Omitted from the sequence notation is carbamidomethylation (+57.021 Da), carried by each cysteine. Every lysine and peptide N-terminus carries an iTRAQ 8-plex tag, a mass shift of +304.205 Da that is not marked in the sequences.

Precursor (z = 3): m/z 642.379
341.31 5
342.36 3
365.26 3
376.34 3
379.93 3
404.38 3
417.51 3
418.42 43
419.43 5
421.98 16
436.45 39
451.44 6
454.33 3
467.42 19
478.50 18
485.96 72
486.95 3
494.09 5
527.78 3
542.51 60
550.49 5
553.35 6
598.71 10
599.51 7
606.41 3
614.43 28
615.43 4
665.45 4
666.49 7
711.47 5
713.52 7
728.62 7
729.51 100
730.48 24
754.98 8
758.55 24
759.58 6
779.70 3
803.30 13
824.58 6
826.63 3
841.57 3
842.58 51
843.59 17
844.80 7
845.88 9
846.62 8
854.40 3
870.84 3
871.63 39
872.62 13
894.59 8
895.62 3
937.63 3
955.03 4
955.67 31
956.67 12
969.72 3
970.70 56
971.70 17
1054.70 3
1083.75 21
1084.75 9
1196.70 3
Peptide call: IPDQLVILDM[Dioxidation]K
Confidence: 90%
PTMs: dioxidation on M10
Elemental formula: C72[13C]14H149N19[15N]2O25S
Calculated monoisotopic mass: 1924.1165 Da
Intensity explained: 79%
Source protein: Transmembrane emp24 domain-containing protein 10 (Tmed10, Q63584)
Position in protein: 117-127
Neutral mass: 1924.115 Da
Ion assignments: y(1) = 451.44, y(2) = 614.43, y(3) = 729.51, y(3)(2+) = 365.26, y(4) = 842.58, y(4)(2+) = 421.98, y(5) = 955.67, y(5)(2+) = 478.50, y(6) = 1054.70, b(1) = 418.42, b(4) = 758.55, b(5) = 871.63, b(5)(2+) = 436.45, b(6) = 970.70, b(6)(2+) = 485.96, b(7) = 1083.75, b(7)(2+) = 542.51, y(3)-H2O = 711.47, y(4)-H2O = 824.58, y(5)-H2O = 937.63, b(1) M+1 = 419.43, y(2) M+1 = 615.43, y(3) M+1 = 730.48, b(4) M+1 = 759.58, y(4) M+1 = 843.59, b(5) M+1 = 872.62, y(5) M+1 = 956.67, b(6) M+1 = 971.70, b(7) M+1 = 1084.75

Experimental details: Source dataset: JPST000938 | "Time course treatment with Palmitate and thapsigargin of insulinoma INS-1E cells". The biological source of the sample is Rattus rattus. Sample details: material: INS-1E insulinoma cells; strain: INS-1E. Digestion of the proteins employed trypsin. Note that the data were acquired on LTQ Orbitrap Velos with CID fragmentation. MS2 resolution: low (0.5 m/z tolerance).